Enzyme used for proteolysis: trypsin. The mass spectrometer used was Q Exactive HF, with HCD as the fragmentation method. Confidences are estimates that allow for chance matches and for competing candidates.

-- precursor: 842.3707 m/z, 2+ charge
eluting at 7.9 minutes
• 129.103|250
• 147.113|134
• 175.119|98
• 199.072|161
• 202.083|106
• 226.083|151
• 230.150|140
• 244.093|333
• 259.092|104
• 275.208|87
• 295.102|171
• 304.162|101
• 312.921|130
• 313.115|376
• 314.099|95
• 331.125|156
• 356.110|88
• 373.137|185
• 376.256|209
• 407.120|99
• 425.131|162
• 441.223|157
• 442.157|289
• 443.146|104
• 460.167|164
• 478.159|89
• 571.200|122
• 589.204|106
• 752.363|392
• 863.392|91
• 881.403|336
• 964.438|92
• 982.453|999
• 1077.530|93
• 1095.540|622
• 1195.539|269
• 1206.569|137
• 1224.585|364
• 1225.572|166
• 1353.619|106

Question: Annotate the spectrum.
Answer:
* 147.113 = y1 +K
* 275.208 = y2 +K
* 376.256 = y3 +T
* 752.363 = y6 +SC[+57.0215]E
* 881.403 = y7 +E
* 982.453 = y8 +T
* 1095.540 = y9 +L
* 1224.585 = y10 +E
* 1353.619 = y11 +E
* 331.125 = b3 +ESN
* 460.167 = b4 +E
* 589.204 = b5 +E
* 129.103 = y1-18
* 863.392 = y7-18
* 964.438 = y8-18
* 1077.530 = y9-18
* 1206.569 = y10-18
* 199.072 = b2-18
* 313.115 = b3-18
* 314.099 = b3-17
* 442.157 = b4-18
* 443.146 = b4-17
* 571.200 = b5-18
* 202.083 = internal-SN
* 226.083 = internal-NE-18
* 230.150 = internal-TK
* 244.093 = internal-NE
* 259.092 = internal-EE
* 373.137 = internal-NEE
* 478.159 = internal-TESC[+57.0215]

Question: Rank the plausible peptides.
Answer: ESNEELTESC[+57.0215]ETKK (almost certain)